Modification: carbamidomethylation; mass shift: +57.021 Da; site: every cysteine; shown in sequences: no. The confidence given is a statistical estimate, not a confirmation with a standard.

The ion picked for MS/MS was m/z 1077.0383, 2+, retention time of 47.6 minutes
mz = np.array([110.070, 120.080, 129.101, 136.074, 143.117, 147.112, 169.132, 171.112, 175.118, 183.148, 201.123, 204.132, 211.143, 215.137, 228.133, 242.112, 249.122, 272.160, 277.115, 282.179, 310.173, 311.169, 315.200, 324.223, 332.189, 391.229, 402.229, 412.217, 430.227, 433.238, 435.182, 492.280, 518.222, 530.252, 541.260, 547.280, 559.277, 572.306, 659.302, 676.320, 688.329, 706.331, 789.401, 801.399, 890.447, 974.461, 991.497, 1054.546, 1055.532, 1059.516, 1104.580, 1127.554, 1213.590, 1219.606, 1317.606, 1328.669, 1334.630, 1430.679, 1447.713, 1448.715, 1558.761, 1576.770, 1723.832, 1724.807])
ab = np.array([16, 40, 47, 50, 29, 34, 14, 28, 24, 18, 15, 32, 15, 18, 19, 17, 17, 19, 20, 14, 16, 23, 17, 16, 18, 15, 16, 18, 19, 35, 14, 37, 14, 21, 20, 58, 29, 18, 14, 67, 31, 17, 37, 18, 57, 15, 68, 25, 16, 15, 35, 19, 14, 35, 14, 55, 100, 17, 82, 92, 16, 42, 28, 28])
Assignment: GLTGTFEIDDLTTLENTQGK
Match confidence: 0.99
PTMs: none | Molecular formula: C92H149N23O36 | Calculated monoisotopic mass: 2152.0536 Da | Precursor error: +3.9 ppm | Share of listed intensity explained: 71% | Backbone bonds with an ion: 17 of 19 | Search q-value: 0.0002 | Neutral mass: 2152.062 Da | Residues whose order the peaks leave open: G1-L2, G4-T5
Matched peaks: y1 (147.112) | y2 (204.132) | y3 (332.189) | y4 (433.238) | y5 (547.280) | y6 (676.320) | y7 (789.401) | y8 (890.447) | y9 (991.497) | y10 (1104.580) | y11 (1219.606) | y12 (1334.630) | y13 (1447.713) | y14 (1576.770) | y15 (1723.832) | b2 (171.112) | b3 (272.160) | b5 (430.227) | b7 (706.331) | y1-18 (129.101) | y5-17 (530.252) | y6-17 (659.302) | y9-17 (974.461) | y12-17 (1317.606) | y13-17 (1430.679) | y14-18 (1558.761) | b4-18 (311.169) | b5-18 (412.217) | b6-18 (559.277) | b7-18 (688.329) | b8-18 (801.399) | a2 (143.117) | a5 (402.229) | internal LT (215.137) | internal TF (249.122) | internal FE (277.115) | internal GTFE (435.182) | F immonium (120.080) | y13+i (1448.715)

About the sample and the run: Recorded for this sample: organism: human gut metagenome; material: feces (ex vivo cultured gut microbiota). Protease used: trypsin. Fragment spectra were generated by HCD and measured on Orbitrap Exploris 480.